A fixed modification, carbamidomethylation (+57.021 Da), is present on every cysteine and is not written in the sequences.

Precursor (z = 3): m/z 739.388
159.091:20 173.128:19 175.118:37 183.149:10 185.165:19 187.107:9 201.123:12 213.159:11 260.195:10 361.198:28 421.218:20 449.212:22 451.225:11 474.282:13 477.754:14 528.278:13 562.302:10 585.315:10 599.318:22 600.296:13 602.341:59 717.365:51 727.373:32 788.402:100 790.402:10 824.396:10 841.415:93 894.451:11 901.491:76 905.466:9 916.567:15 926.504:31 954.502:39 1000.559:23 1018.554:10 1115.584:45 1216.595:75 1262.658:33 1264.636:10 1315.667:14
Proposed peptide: LREEAQNLFDVLADQLWR [firm]
Modifications: none
Molecular formula: C99H154N28O30
Theoretical neutral mass: 2215.1386 Da
Matched intensity: 81%
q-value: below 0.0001
From protein: Tektin 5 (TEKT5, A0AC11BWC1)
Ions assigned: y1 (175.118); y2 (361.198); y3 (474.282); y4 (602.341); y5 (717.365); y6 (788.402); y7 (901.491); y8 (1000.559); y9 (1115.584); y10 (1262.658); b4 (528.278); b5 (599.318); b6 (727.373); b7 (841.415); b8 (954.502); b8 2+ (477.754); b10 (1216.595); b11 (1315.667); y4-NH3 (585.315); b7-NH3 (824.396); a8 (926.504); internal VL-CO (185.165); internal VL (213.159); imm W (159.091)

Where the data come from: The sample derives from Ovis aries. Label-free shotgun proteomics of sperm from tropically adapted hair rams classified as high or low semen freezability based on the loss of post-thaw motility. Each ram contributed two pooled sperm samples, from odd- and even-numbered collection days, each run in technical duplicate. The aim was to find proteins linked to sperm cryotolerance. Recorded for this sample: strain: hair sheep. Proteolytic enzyme: trypsin. For these measurements the instrument was Q Exactive Plus.